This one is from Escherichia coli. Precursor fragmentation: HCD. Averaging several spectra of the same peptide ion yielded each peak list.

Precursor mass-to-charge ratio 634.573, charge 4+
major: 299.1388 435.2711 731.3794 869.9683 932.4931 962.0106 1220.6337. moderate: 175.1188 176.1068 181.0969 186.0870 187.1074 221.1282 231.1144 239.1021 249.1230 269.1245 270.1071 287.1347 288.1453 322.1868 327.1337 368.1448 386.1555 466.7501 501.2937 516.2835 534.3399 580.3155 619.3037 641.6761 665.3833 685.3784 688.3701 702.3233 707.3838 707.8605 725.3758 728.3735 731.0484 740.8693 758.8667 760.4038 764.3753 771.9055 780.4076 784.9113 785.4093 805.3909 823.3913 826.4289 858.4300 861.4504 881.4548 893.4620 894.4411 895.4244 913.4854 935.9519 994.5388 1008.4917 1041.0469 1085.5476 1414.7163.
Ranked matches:
1. YYQGTPSPVKH(+57.02)PELTDMVIFR (confidence 95%)
Chemical formula: C116H175N29O33S
Theoretical neutral mass: 2534.2628 Da
Stretches of unproven order: G4-T5, P8-V9, P12-E13
Annotation: 175.1188: y1 | 186.0870: internal QG | 231.1144: internal MV | 269.1245: internal QGT-H2O | 287.1347: internal QGT | 299.1388: a2 | 322.1868: y2 | 327.1337: b2 | 435.2711: y3 | 534.3399: y4 | 580.3155: y14+++ | 641.6761: y16+++ | 665.3833: y5 | 707.8605: y11++ | 771.9055: y12++ | 780.4076: y6 | 861.4504: y14-NH3++ | 869.9683: y14++ | 881.4548: y7 | 913.4854: y15++ | 935.9519: b16++ | 962.0106: y16++ | 994.5388: y8 | 1041.0469: y18++ | 1220.6337: y10 | 1414.7163: y11